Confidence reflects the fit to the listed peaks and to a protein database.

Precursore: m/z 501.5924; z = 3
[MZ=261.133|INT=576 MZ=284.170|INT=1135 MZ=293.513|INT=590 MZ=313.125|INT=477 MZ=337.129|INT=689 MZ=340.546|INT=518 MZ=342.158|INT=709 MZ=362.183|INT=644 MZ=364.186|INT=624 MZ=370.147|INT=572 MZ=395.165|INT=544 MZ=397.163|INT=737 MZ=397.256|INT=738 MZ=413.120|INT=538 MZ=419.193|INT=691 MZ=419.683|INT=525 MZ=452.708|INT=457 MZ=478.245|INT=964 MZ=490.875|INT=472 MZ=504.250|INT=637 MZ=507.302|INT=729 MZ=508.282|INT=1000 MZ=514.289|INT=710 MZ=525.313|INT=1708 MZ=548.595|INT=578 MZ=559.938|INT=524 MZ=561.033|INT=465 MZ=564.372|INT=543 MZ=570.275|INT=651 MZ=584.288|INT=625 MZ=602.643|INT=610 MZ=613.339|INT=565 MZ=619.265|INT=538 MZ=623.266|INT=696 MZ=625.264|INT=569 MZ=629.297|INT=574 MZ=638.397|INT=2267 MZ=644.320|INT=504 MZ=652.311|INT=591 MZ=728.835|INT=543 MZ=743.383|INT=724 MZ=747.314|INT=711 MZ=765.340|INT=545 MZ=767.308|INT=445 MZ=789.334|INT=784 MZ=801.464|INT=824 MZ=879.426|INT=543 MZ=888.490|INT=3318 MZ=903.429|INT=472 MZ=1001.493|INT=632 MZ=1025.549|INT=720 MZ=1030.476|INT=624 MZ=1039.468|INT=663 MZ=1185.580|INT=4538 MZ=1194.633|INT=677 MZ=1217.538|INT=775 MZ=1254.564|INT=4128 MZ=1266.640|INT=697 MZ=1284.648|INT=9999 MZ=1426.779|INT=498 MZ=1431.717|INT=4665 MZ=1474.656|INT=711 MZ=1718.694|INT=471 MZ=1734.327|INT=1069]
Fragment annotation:
y2+ +HK 284.17
y3+ +I 397.26
y4+ +Q 525.31
y5+ +L 638.40
y8+ +YSH 1025.55
y9+ +C[Carbamidomethyl] 1185.58
y10+ +V 1284.65
y11+ +F 1431.72
y4-H2O+ 507.30
y4-NH3+ 508.28
y9-H2O++ 584.29
y10-H2O+ 1266.64
b5-H2O+ 623.27
Assignment: AFVC[Carbamidomethyl]YSHLQIHK
P(correct): 0.99
Mods: carbamidomethylation on C4 | Molecular formula: C69H103N19O17S | Theoretical neutral mass: 1501.7500 Da | Precursor mass error: +3.6 ppm | Share of listed intensity explained: 44% | Bond coverage: 8 of 11 | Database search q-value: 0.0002 | From protein: Mszf78 (mszf78, O88228) | Location: 12-23 | Order not shown by the fragments: Y5-H7, H11-K12

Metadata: The sample was sourced from Mus musculus. Experimental condition: treatment: proximity-dependent biotinylation of Lima1 interactors; extract: anti-biotin antibody enrichment of biotinylated peptides. Proteins were cut into peptides with trypsin. Mass spectrometer used: timsTOF Pro. The peak lists were processed by MaxQuant, which moves fragments of known charge to their 1+ m/z.